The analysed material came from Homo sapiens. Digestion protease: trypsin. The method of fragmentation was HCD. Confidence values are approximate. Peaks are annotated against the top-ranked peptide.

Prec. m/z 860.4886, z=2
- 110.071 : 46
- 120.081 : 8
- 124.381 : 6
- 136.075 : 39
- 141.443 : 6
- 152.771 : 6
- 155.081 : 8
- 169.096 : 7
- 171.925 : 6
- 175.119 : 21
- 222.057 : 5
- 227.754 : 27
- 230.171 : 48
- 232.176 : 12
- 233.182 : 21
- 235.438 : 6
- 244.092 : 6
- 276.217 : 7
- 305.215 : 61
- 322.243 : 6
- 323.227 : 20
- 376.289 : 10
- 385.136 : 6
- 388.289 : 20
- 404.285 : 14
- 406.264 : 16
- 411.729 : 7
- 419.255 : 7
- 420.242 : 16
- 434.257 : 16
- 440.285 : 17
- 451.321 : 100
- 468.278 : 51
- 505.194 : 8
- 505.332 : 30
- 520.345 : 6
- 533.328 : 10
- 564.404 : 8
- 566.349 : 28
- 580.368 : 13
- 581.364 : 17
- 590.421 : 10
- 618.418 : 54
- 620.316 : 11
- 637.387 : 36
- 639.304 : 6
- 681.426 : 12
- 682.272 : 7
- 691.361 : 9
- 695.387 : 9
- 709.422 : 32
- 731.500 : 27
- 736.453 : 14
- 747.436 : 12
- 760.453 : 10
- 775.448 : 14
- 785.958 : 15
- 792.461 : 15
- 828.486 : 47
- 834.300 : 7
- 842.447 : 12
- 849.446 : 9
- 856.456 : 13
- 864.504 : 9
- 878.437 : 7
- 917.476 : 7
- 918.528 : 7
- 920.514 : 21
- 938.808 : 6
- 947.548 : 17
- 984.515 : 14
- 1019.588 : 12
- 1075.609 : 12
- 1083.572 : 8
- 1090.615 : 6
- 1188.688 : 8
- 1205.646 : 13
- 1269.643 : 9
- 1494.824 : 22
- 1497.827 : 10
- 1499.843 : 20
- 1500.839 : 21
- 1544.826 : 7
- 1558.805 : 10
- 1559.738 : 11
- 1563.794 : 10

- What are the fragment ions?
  [(451.321, "y1"), (566.349, "y2"), (637.387, "y3"), (736.453, "y4"), (864.504, "y5"), (468.278, "b1"), (581.364, "b2"), (709.422, "b4"), (856.456, "b5"), (984.515, "b6"), (1083.572, "b7"), (1269.643, "b9"), (947.548, "y6-CH4SO"), (1075.609, "y8-CH4SO"), (1188.688, "y9-CH4SO"), (792.461, "b5-CH4SO"), (920.514, "b6-CH4SO"), (1019.588, "b7-CH4SO"), (1205.646, "b9-CH4SO"), (440.285, "a1"), (681.426, "a4"), (828.486, "parent-CH4SO++"), (136.075, "Imm-Y"), (305.215, "tag ion")]

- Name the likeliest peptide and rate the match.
  (tmtpro)-YLGAM(ox)QVADK(tmtpro)
ID confidence: 90%